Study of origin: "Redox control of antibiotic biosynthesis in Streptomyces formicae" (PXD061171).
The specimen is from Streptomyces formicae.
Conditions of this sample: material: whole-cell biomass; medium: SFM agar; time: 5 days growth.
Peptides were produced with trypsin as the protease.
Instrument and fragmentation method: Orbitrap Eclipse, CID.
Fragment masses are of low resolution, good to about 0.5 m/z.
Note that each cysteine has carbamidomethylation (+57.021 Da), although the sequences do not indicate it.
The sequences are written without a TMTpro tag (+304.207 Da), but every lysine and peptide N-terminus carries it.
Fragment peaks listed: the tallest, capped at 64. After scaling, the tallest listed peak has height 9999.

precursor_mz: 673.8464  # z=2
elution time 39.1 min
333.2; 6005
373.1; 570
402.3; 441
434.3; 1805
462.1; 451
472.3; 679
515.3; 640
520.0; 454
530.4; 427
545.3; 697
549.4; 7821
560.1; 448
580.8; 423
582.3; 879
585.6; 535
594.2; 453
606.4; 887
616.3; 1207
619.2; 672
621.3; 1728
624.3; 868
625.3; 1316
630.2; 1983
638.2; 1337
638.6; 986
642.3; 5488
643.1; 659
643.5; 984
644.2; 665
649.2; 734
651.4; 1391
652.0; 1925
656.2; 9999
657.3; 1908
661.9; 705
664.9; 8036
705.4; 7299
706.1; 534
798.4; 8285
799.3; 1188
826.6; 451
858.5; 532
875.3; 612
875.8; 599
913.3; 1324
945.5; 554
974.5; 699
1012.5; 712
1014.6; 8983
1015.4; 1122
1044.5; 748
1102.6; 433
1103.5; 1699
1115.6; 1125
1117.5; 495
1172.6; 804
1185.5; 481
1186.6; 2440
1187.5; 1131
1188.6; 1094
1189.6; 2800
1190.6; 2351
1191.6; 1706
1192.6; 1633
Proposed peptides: {"EDGVPPDTGR": "very strong"}
Share of listed intensity explained: 53%
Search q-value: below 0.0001
Species: Streptomyces formicae
Neutral mass: 1345.678 Da
Order not shown by the fragments: P6-D7
Peak identities:
ion	m/z
y3	333.2
y5	545.3
y6	642.3
y8	798.4
y9	913.3
b1	434.3
b2	549.4
b3	606.4
b4	705.4
b7	1014.6
b8	1115.6
b9	1172.6
y6-18	624.3
y6-17	625.3
precursor-18^2	664.9
y8+i	799.3
b7+i	1015.4